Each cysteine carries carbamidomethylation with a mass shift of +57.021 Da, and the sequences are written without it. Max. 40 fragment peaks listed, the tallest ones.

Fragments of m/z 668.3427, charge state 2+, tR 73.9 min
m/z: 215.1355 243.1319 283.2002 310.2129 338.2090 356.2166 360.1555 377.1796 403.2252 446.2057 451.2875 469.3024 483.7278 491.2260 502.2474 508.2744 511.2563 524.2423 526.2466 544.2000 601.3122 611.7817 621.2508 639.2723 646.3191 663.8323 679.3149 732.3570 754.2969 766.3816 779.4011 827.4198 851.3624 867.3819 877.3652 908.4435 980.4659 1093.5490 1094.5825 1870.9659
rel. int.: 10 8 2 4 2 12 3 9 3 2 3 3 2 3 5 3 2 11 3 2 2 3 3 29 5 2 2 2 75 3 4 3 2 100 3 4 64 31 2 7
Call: EIILIDDFSDR [confident, 99%]
PTMs: none
Molecular formula: C59H94N14O21
Precursor error: -0.7 ppm
Intensity explained: 81%
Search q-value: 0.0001
Measured neutral mass: 1334.671 Da
Residues whose order the peaks leave open: E1-I2, S9-R11
Ions assigned:
215.1355  a2
243.1319  b2
338.2090  b3-18
356.2166  b3
377.1796  y3
451.2875  b4-18
469.3024  b4
524.2423  y4
639.2723  y5
754.2969  y6
867.3819  y7
980.4659  y8
1093.5490  y9

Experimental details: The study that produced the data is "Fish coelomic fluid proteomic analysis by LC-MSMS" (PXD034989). The proteins underwent trypsin digestion. These spectra were measured on timsTOF Pro.